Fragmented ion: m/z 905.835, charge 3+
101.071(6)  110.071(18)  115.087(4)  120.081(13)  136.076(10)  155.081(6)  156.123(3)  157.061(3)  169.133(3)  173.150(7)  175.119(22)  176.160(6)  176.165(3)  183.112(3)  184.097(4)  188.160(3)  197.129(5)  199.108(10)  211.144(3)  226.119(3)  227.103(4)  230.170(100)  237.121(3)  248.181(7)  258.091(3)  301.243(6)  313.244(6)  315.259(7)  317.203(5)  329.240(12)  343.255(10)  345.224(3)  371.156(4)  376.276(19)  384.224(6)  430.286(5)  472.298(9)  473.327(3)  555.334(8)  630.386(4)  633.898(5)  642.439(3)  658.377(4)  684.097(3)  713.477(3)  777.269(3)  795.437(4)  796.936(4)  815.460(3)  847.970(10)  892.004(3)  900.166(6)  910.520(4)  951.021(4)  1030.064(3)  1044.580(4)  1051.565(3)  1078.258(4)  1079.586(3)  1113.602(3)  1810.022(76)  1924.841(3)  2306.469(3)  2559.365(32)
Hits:
1) [TMT6plex]-IEWHLNAFSTK[TMT6plex]DEVIEAVR: probable, 90%
Modified residues: a TMT 6/10/11-plex tag on the N-terminus and a TMT 6/10/11-plex tag on K11 | Chemical formula: C118[13C]8H197N29[15N]2O35 | Share of listed intensity explained: 38% | Cleavages seen: 7 of 18 | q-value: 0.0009 | Protein: Collagen alpha-1(XIV) chain (COL14A1, Q05707) | Position in protein: 208-226 | Species: Homo sapiens | Neutral mass: 2714.483 Da
Fragment assignments:
101.071(6) [unknown]  110.071(18) [imm H]  115.087(4) [unknown]  120.081(13) [imm F]  136.076(10) [unknown]  155.081(6) [unknown]  156.123(3) [unknown]  157.061(3) [unknown]  169.133(3) [unknown]  173.150(7) [unknown]  175.119(22) [y_1]  176.160(6) [unknown]  176.165(3) [unknown]  183.112(3) [unknown]  184.097(4) [unknown]  188.160(3) [unknown]  197.129(5) [unknown]  199.108(10) [unknown]  211.144(3) [unknown]  226.119(3) [unknown]  227.103(4) [unknown]  230.170(100) [tag ion]  237.121(3) [unknown]  248.181(7) [unknown]  258.091(3) [unknown]  301.243(6) [unknown]  313.244(6) [unknown]  315.259(7) [a_1]  317.203(5) [unknown]  329.240(12) [unknown]  343.255(10) [b_1]  345.224(3) [y_3]  371.156(4) [unknown]  376.276(19) [unknown]  384.224(6) [unknown]  430.286(5) [unknown]  472.298(9) [b_2]  473.327(3) [unknown]  555.334(8) [unknown]  630.386(4) [a_3]  633.898(5) [unknown]  642.439(3) [unknown]  658.377(4) [b_3]  684.097(3) [unknown]  713.477(3) [unknown]  777.269(3) [unknown]  795.437(4) [b_4]  796.936(4) [unknown]  815.460(3) [y_7]  847.970(10) [unknown]  892.004(3) [unknown]  900.166(6) [p-17^3+]  910.520(4) [unknown]  951.021(4) [b_12^2+]  1030.064(3) [unknown]  1044.580(4) [unknown]  1051.565(3) [unknown]  1078.258(4) [unknown]  1079.586(3) [unknown]  1113.602(3) [y_17-18^2+]  1810.022(76) [unknown]  1924.841(3) [unknown]  2306.469(3) [unknown]  2559.365(32) [unknown]

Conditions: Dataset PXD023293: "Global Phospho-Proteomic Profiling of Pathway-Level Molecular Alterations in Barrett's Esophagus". This sample is of Homo sapiens origin. Cleavage enzyme: trypsin. Analysis was carried out on Q Exactive HF-X. Note that fragments of known charge are reported as if singly charged.